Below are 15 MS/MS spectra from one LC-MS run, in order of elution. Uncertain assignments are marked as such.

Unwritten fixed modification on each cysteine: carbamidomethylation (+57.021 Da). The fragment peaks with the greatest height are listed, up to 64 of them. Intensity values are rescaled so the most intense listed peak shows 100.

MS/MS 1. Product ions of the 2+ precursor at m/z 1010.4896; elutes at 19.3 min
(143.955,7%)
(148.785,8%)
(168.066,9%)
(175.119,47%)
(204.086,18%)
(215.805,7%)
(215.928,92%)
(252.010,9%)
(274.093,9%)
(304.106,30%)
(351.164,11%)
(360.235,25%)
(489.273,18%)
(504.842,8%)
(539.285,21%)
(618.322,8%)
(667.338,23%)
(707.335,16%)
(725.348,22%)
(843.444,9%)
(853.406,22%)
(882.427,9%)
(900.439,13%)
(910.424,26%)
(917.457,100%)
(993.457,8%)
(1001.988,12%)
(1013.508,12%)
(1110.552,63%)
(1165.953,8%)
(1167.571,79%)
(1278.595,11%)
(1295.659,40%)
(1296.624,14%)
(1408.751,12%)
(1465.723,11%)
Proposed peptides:
1) GEP[+15.9949]GPTGIQGPP[+15.9949]GPAGEEGKR, probability 0.65
Assigned peaks: y1 (175.119) | y3 (360.235) | y4 (489.273) | int P[+15.9949]GPTGI (539.285) | y5 (618.322) | b8-H2O (707.335) | b8 (725.348) | y8 (843.444) | b9 (853.406) | a10 (882.427) | y9 (900.439) | b10 (910.424) | y19²⁺ (917.457) | precursor-NH3²⁺ (1001.988) | y10 (1013.508) | y11 (1110.552) | y12 (1167.571) | y13-NH3 (1278.595) | y15 (1465.723)

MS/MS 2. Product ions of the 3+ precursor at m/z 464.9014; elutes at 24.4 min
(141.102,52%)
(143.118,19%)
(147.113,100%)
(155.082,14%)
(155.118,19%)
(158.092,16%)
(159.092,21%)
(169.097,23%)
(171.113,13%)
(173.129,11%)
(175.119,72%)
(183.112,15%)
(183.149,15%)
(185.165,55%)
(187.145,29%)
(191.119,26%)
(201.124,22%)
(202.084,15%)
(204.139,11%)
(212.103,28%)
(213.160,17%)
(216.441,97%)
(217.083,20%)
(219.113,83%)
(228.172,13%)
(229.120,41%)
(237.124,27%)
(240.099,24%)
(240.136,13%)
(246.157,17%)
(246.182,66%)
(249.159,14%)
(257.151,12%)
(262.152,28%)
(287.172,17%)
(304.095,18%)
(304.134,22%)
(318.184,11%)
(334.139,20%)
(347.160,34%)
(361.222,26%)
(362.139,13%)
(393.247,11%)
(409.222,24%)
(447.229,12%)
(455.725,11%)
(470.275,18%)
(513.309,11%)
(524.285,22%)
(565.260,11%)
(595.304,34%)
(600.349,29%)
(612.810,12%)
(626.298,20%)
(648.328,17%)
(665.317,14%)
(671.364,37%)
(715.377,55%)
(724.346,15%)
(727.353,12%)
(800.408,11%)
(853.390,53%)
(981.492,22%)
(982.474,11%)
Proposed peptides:
1) PASGVKEEWYAR, probability 0.99
Molecular formula: C63H93N17O19; Precursor error: -0.7 ppm; Protein: General transcription factor II-I (GTF2I, A7MB80)
Assigned peaks: a2 (141.102) | y1-NH3 (158.092) | W immonium (159.092) | b2 (169.097) | y1 (175.119) | y2 (246.157) | b6-NH3²⁺ (262.152) | y3 (409.222) | y4 (595.304) | y10²⁺ (612.810) | y11²⁺ (648.328) | y5 (724.346) | y6 (853.390) | y7 (981.492)

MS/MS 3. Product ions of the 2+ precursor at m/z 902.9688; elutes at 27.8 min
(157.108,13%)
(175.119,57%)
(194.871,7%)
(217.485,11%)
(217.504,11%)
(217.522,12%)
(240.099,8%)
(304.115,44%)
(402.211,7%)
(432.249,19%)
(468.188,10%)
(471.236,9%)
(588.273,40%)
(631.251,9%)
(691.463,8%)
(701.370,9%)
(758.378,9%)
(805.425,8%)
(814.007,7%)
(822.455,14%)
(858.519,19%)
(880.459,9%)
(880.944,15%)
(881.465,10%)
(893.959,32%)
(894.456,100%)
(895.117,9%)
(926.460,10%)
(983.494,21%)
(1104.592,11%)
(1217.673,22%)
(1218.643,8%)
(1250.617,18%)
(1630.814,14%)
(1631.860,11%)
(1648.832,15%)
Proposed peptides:
1) RGSTGEIGPAGPP[+15.9949]GPP[+15.9949]GLR, probability 0.65
Assigned peaks: y1-H2O (157.108) | y1 (175.119) | b4 (402.211) | b6 (588.273) | b7 (701.370) | b8 (758.378) | y8-NH3 (805.425) | y8 (822.455) | precursor-H2O²⁺ (893.959) | precursor-NH3²⁺ (894.456) | b10 (926.460) | b11 (983.494) | y12 (1104.592) | y13 (1217.673) | b14 (1250.617) | b18 (1630.814) | y18 (1648.832)

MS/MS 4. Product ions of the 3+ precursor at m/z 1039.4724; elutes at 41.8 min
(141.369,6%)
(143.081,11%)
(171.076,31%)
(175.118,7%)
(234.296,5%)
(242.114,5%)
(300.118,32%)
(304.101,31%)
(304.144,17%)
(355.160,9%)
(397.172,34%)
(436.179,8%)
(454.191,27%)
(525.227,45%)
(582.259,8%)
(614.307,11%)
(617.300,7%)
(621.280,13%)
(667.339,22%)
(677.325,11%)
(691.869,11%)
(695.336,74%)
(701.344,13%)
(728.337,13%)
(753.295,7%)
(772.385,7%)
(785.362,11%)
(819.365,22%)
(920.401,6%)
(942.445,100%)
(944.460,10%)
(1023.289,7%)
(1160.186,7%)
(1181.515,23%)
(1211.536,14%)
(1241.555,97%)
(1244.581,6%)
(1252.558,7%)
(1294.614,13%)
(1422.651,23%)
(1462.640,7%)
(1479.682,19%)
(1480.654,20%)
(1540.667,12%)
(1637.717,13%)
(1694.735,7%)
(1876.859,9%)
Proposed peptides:
1) GLP[+15.9949]GP[+15.9949]P[+15.9949]GAP[+15.9949]GPQGFQGPP[+15.9949]GEP[+15.9949]GEP[+15.9949]GASGPMGPR, probability 0.40
Assigned peaks: int P[+15.9949]G-CO (143.081) | int P[+15.9949]G (171.076) | y1 (175.118) | int P[+15.9949]GA (242.114) | int P[+15.9949]GE (300.118) | int P[+15.9949]P[+15.9949]GA (355.160) | int P[+15.9949]GP[+15.9949]P[+15.9949] (397.172) | int P[+15.9949]GP[+15.9949]P[+15.9949]G (454.191) | int P[+15.9949]GP[+15.9949]P[+15.9949]GA (525.227) | y6 (614.307) | y13²⁺ (621.280) | a8 (667.339) | b8-H2O (677.325) | b8 (695.336) | y7 (701.344) | y17²⁺ (819.365) | y10 (942.445) | y25²⁺ (1211.536) | y13 (1241.555) | b14 (1294.614) | b15 (1422.651) | b16 (1479.682) | y16 (1540.667) | y17 (1637.717) | y18 (1694.735)

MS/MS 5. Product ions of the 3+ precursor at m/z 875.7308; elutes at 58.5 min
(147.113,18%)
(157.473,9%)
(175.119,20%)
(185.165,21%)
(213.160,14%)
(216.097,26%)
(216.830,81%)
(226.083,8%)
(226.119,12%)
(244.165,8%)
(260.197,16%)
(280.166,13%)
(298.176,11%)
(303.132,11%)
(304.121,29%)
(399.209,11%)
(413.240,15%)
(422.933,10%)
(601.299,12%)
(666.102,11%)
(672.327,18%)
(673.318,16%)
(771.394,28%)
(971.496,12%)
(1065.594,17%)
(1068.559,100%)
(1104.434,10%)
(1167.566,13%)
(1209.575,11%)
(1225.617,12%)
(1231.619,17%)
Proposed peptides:
1) TNSAENNTANSSMAYPSIVAMASHR picked at isotope +1, probability 0.65
2) TNSAEN[+0.9840]NTANSSMAYPSIVAMASHR, probability 0.10
3) TNSAENN[+0.9840]TANSSMAYPSIVAMASHR, probability 0.10
4) TNSAENNTAN[+0.9840]SSMAYPSIVAMASHR, probability 0.10
The 1 Da shift has two readings: isotope or deamidation.
Protein: IGBP1 protein (IGBP1, A7YY24)
Assigned peaks under the best match: y1 (175.119) | int IV-CO (185.165) | int IV (213.160) | b2 (216.097) | int PSI-H2O (280.166) | int PSI (298.176) | b3 (303.132) | y3 (399.209) | y5 (601.299) | y6 (672.327) | y7 (771.394) | y9 (971.496) | y10 (1068.559) | b11 (1104.434) | y11 (1231.619)

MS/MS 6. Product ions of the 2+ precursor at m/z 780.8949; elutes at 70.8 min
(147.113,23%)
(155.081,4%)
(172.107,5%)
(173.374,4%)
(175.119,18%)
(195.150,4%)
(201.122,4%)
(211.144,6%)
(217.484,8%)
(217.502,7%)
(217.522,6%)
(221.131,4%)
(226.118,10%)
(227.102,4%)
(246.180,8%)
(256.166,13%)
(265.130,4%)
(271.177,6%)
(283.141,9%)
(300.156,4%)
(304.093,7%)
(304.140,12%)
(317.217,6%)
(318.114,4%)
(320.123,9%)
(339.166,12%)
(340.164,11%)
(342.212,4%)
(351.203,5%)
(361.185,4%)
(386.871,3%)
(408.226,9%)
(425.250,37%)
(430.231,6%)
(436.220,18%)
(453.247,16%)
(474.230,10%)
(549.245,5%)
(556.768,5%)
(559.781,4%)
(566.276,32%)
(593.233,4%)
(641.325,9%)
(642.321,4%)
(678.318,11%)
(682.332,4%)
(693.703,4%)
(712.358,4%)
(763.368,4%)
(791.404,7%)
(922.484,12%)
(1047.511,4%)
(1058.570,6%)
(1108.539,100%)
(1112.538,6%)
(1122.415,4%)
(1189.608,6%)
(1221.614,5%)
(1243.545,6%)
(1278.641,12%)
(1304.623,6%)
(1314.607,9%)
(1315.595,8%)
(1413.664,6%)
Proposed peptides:
1) GPQGLP[+15.9949]GFLGFP[+15.9949]GER, probability 0.70
Assigned peaks: b2 (155.081) | y1 (175.119) | b3-H2O (265.130) | b3 (283.141) | b4 (340.164) | y3 (361.185) | a5 (425.250) | b5-NH3 (436.220) | b5 (453.247) | y4 (474.230) | y6 (678.318) | y7 (791.404) | b10-H2O (922.484) | y10 (1108.539) | y11 (1221.614) | y12 (1278.641)

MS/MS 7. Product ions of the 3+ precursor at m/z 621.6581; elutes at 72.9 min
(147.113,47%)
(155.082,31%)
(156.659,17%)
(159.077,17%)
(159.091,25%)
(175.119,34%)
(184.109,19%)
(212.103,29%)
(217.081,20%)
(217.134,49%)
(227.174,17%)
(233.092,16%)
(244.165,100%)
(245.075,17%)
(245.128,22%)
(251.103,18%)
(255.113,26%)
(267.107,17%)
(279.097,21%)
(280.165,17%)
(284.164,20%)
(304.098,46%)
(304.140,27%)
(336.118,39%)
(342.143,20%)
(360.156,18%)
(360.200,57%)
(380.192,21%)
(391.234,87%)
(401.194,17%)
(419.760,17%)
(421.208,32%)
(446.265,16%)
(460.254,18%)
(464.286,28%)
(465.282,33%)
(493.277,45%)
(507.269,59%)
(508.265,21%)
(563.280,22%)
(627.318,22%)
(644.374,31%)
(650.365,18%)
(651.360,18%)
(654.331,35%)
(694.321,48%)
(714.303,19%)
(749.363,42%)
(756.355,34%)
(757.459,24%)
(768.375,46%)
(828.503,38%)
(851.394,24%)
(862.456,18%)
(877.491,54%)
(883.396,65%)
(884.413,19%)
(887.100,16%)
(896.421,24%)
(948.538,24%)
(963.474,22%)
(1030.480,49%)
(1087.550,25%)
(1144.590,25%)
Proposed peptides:
1) IGRGQDEASAGGLWGFIK picked at isotope +1, probability 0.90
Molecular formula: C83H128N24O25; Protein: Protein PRRC1 (PRRC1, E1BLF0)
Assigned peaks: y1 (147.113) | W immonium (159.091) | b4-NH3²⁺ (184.109) | y4 (464.286) | b6 (627.318) | y5 (650.365) | b7 (756.355) | y15²⁺ (768.375) | y8 (877.491) | b9-H2O (896.421) | y9 (948.538)

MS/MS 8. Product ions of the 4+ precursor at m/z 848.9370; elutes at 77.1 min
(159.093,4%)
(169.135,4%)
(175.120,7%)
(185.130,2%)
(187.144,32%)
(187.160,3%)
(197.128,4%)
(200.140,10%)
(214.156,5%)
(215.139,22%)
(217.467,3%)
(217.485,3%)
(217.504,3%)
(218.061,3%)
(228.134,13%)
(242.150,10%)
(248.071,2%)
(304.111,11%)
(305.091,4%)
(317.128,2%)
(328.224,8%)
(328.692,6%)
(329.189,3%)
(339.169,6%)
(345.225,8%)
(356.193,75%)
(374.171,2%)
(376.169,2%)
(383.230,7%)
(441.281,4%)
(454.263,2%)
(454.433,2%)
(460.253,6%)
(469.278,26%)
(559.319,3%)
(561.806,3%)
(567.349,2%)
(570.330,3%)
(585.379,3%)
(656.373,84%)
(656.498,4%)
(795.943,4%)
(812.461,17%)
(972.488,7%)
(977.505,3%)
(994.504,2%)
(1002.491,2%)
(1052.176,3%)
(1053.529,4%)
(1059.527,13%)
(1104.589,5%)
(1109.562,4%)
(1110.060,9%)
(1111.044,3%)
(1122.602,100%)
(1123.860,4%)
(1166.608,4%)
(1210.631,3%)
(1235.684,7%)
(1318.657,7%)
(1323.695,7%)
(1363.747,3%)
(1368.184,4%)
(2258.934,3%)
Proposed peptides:
1) TLLASVGAACHSDLGDRPSPVLLSCGVPVDVAR picked at isotope +3, probability 0.90
Molecular formula: C144H241N43O47S2; Protein: Selenocysteine lyase (SCLY, A2VDS1)
Assigned peaks: y1 (175.120) | a2 (187.144) | b2-H2O (197.128) | b2 (215.139) | int VGA (228.134) | int SCG (305.091) | int CGV (317.128) | b3 (328.224) | y6²⁺ (328.692) | y3 (345.225) | y4 (460.253) | y5 (559.319) | b6-H2O (567.349) | y6 (656.373) | y8 (812.461) | y9 (972.488) | b29³⁺ (977.505) | b20-H2O²⁺ (994.504) | y10 (1059.527) | b22²⁺ (1109.562) | b22²⁺ M+1 (1110.060)

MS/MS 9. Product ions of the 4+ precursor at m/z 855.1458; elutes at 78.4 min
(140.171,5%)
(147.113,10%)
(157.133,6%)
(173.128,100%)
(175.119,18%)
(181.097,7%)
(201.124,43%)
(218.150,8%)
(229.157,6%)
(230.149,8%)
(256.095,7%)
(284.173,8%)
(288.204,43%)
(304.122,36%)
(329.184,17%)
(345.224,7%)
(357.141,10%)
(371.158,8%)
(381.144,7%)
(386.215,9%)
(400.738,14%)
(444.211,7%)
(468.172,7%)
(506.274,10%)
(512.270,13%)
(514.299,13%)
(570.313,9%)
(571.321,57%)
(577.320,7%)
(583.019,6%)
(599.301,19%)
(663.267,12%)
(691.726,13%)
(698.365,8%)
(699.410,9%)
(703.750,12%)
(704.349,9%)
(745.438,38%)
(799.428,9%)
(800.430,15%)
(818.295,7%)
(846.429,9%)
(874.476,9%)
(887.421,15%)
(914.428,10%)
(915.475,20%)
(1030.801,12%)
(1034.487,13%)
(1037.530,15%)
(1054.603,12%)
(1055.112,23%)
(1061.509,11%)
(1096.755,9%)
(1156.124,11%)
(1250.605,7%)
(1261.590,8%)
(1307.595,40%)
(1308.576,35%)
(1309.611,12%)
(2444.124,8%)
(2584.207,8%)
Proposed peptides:
1) SIQPGSDYYELSDTRESVQEAFDTVSPMHK picked at isotope +1, probability 0.90
Molecular formula: C147H222N38O54S; Protein: Microtubule-associated protein (MAP2, F1MEW3)
Assigned peaks: y1 (147.113) | a2 (173.128) | b2 (201.124) | y2 (284.173) | b3 (329.184) | int PGSD (357.141) | int ESVQ (444.211) | y4 (512.270) | y5 (599.301) | y6 (698.365) | y7 (799.428) | y7 M+1 (800.430) | y8 (914.428) | y9 (1061.509) | y11 (1261.590)

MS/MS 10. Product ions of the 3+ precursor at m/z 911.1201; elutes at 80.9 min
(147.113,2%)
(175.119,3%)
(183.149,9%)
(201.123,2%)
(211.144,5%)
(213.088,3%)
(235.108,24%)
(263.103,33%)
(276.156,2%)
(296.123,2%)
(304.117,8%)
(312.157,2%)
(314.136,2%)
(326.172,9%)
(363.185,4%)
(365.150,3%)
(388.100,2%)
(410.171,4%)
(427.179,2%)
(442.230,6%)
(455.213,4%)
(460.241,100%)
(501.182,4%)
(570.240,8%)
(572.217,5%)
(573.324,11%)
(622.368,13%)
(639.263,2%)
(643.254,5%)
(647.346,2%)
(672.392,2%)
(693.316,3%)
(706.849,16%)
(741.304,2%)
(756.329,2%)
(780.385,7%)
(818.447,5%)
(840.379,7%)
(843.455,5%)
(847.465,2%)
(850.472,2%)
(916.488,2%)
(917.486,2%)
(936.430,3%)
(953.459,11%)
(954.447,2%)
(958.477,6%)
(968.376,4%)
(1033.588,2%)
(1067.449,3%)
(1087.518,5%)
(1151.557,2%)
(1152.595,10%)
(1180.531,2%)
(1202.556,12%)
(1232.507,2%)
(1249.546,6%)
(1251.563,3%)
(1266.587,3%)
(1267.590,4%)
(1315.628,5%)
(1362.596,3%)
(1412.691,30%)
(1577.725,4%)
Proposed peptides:
1) RYVDLTVSFAPDVDGDEDLPGPPVR picked at isotope +2, probability 0.90
Molecular formula: C121H185N31O41; Protein: Ubiquitin-like modifier-activating enzyme 6 (UBA6, A4FV03)
Assigned peaks: y1 (175.119) | y6 (622.368) | b5 (647.346) | b7 (847.465) | y8 (850.472) | b8-H2O (916.488) | b8-H2O M+1 (917.486) | y11 (1151.557) | b10 (1152.595) | y12-NH3 (1249.546) | y12 (1266.587) | y12 M+1 (1267.590) | y15 (1577.725)

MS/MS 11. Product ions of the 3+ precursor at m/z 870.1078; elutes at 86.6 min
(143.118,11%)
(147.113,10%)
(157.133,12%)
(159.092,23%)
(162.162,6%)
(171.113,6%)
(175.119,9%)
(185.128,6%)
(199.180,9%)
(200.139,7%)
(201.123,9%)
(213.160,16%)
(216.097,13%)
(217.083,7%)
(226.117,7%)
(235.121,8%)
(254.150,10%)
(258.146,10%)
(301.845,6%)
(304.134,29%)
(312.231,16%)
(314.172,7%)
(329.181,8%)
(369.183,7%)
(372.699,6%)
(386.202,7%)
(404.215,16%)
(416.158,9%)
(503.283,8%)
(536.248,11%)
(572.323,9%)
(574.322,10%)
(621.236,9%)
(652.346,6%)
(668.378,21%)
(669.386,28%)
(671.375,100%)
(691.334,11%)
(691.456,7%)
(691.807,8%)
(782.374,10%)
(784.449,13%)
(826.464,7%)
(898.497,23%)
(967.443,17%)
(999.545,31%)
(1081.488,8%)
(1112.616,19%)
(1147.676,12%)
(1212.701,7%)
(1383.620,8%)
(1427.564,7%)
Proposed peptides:
1) SELSHIDGQWNDLLTNIPAVQEK picked at isotope +1, probability 0.99
Molecular formula: C114H179N31O39; Protein: Spectrin repeat containing nuclear envelope protein 1 (SYNE1, F1MXF3)
Assigned peaks: int AV-CO (143.118) | y1 (147.113) | W immonium (159.092) | int AV (171.113) | int LS (201.123) | int TN (216.097) | b2 (217.083) | y2-H2O (258.146) | int LTN (329.181) | y3-H2O (386.202) | y3 (404.215) | int WND (416.158) | y4 (503.283) | b5-H2O (536.248) | y5 (574.322) | y6 (671.375) | b12²⁺ (691.807) | b7 (782.374) | y7 (784.449) | y8 (898.497) | b9 (967.443) | y9 (999.545) | y10 (1112.616)

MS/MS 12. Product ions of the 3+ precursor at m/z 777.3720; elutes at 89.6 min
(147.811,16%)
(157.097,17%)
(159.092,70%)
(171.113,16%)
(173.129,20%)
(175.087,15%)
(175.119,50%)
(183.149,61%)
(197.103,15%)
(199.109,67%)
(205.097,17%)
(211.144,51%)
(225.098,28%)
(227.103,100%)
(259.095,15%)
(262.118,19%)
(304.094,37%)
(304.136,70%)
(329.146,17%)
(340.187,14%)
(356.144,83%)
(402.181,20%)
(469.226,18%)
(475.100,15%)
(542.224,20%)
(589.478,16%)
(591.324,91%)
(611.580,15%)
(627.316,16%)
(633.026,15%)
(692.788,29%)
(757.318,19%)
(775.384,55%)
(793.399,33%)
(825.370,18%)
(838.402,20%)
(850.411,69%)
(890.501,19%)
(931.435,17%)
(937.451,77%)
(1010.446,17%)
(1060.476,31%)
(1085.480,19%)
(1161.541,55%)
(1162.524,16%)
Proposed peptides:
1) LPEEWSQWLSHSGW[+15.9949]PGYVR, probability 0.85
Molecular formula: C109H148N28O30; Precursor error: +1.1 ppm; Protein: Heat shock protein beta-1 (HSPB1, Q3T149)
Assigned peaks: W immonium (159.092) | y1 (175.119) | a2 (183.149) | int SH-CO (197.103) | int PE-CO (199.109) | b2 (211.144) | int SH (225.098) | int PE (227.103) | b3 (340.187) | int PEE (356.144) | b4 (469.226) | int PEEW (542.224) | y5 (591.324) | int PEEWSQ (757.318) | y6 (793.399) | y14²⁺ (838.402) | y7 (850.411) | y15²⁺ (931.435) | y8 (937.451) | y17²⁺ (1060.476) | y10 (1161.541)

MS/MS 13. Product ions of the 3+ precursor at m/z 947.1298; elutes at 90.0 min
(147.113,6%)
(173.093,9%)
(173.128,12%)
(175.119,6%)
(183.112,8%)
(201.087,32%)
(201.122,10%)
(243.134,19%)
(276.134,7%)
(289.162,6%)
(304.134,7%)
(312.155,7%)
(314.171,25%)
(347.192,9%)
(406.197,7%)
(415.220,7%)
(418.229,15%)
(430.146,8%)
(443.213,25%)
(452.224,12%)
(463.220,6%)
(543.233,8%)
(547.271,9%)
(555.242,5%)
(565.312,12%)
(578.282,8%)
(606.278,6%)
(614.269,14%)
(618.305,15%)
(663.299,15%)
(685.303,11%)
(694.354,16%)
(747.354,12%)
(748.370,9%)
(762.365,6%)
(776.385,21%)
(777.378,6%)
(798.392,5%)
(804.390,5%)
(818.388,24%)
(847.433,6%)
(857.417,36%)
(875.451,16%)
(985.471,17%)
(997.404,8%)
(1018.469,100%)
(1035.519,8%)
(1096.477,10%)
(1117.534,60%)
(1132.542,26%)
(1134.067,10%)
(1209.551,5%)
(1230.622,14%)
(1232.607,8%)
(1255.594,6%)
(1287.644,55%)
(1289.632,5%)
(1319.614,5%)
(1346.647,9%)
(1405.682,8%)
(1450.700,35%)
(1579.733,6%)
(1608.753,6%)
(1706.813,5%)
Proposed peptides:
1) VTEGGEPYRLYNLDVFQYELYNR picked at isotope +1, probability 0.85
2) VTEGGEPYRLYN[+0.9840]LDVFQYELYNR, probability 0.10
The 1 Da shift has two readings: isotope or deamidation.
Molecular formula: C130H188N32O40; Protein: Neutral alpha-glucosidase AB (GANAB, F1N6Y1)
Assigned peaks under the best match: a2 (173.128) | y1 (175.119) | b2-H2O (183.112) | b2 (201.122) | y2 (289.162) | b3-H2O (312.155) | int YEL (406.197) | y3 (452.224) | b6-H2O (555.242) | y4 (565.312) | y5 (694.354) | b14²⁺ (804.390) | y6 (857.417) | y7 (985.471) | y8 (1132.542) | y21²⁺ (1319.614) | y10 (1346.647) | b15 (1706.813)

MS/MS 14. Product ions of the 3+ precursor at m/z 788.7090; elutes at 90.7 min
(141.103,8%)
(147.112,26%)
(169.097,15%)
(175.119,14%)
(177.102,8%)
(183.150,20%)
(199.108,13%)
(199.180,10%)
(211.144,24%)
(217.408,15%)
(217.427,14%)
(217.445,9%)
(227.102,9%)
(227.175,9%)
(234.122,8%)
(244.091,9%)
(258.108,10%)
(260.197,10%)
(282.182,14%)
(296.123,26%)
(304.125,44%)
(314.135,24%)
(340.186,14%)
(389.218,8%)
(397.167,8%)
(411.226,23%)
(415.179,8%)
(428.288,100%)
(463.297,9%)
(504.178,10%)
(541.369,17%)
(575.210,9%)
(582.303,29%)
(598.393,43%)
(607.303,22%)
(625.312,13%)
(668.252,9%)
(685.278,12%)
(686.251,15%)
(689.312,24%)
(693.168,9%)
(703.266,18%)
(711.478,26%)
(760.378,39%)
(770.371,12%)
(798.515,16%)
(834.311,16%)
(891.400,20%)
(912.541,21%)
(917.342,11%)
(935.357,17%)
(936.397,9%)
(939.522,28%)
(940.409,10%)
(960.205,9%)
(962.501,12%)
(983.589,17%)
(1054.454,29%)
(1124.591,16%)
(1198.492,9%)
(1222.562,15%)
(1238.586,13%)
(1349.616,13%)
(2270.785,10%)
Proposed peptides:
1) QDMEQAMTPSEMANSLGLPALK picked at isotope +2, probability 0.99
Molecular formula: C98H164N26O35S3; Protein: ADP-ribosylation factor-like protein 1 (ARL1, Q2YDM1)
Assigned peaks: y1 (147.112) | b2 (244.091) | y2 (260.197) | int LPA (282.182) | int PSE-H2O (296.123) | int PSE (314.135) | int TPSE (415.179) | y4 (428.288) | b4 (504.178) | y5 (541.369) | y6 (598.393) | b6-NH3 (686.251) | b6 (703.266) | y7 (711.478) | y8 (798.515) | b7 (834.311) | y9 (912.541) | b8-H2O (917.342) | b8 (935.357) | y10 (983.589)

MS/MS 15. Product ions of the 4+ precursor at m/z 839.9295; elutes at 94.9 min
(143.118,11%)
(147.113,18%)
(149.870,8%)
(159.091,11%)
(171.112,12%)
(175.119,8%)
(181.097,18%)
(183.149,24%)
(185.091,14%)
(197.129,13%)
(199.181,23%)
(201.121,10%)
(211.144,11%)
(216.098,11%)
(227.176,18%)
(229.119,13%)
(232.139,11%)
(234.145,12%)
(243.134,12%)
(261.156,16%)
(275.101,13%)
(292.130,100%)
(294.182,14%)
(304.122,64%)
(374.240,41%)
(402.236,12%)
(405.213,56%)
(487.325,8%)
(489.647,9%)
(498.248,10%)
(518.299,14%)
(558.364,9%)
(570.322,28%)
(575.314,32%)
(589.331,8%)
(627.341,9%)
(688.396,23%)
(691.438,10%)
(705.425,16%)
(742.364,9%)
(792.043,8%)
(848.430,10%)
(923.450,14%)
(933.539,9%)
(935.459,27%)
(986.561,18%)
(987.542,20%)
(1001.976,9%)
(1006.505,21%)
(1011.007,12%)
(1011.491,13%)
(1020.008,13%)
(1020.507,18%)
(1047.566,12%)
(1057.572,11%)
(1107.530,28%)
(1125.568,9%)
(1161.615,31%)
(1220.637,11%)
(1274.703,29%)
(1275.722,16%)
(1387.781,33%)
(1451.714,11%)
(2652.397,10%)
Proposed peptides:
1) VFRVPVLDHWWQTETGSPITASCIGLGNSK picked at isotope +1, probability 0.90
Molecular formula: C151H231N41O44S; Protein: Acyl-CoA synthetase short-chain family member 3, mitochondrial (ACSS3, A7MB45)
Assigned peaks: y1 (147.113) | W immonium (159.091) | y2 (234.145) | y4 (405.213) | y5 (518.299) | y6 (575.314) | y7 (688.396) | y8 (848.430) | y9 (935.459) | y10 (1006.505) | b17-H2O²⁺ (1011.007) | b17-NH3²⁺ (1011.491) | b17²⁺ (1020.008) | b17²⁺ M+1 (1020.507) | y11 (1107.530) | y12 (1220.637)

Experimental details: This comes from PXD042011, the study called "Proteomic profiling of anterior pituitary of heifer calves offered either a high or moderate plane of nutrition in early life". The sample is from Bos taurus. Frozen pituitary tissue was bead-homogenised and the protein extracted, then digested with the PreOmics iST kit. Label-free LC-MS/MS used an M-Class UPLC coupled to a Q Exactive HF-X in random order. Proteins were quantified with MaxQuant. The sample: material: anterior pituitary; time: 21 weeks of age. Enzyme used for proteolysis: trypsin. Fragmentation by HCD.